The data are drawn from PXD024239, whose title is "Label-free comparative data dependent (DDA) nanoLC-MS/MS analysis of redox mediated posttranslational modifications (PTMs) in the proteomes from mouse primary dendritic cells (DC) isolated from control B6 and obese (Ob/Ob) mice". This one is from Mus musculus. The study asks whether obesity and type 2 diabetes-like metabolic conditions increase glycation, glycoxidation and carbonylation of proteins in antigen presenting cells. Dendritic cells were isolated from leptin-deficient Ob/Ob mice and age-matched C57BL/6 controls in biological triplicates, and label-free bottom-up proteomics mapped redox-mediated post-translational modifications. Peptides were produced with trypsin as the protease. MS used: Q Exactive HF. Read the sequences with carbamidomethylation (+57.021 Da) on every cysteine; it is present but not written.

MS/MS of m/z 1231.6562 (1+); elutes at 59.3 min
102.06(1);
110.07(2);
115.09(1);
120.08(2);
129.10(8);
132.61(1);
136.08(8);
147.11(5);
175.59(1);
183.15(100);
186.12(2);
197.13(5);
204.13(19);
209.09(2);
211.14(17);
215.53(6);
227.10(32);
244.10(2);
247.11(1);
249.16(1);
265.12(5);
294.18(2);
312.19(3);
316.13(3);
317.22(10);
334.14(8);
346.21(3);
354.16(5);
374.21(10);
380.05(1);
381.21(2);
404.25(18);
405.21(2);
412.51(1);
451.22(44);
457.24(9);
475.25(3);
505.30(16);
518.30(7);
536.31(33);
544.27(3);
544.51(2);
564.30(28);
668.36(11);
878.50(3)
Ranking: {"(-17.03)-QLEPIYTSLGK": "99%"}
Chemical formula: C57H90N12O18
Error: -0.6 ppm
Matched intensity: 51%
Backbone bonds with an ion: 8 of 10
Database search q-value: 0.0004
Source protein: Protein disulfide-isomerase A4 (Pdia4, P08003)
Residues whose order the peaks leave open: Q1-E3
Annotation: E immonium at 102.06; y1-H2O at 129.10; Y immonium at 136.08; y1 at 147.11; y2-H2O at 186.12; a2 at 197.13; y2 at 204.13; y3 at 317.22; b3 at 354.16; internal PIY at 374.21; y4 at 404.25; b4 at 451.22; internal PIYT at 475.25; y5 at 505.30; a5 at 536.31; b5 at 564.30; y6 at 668.36; y8 at 878.50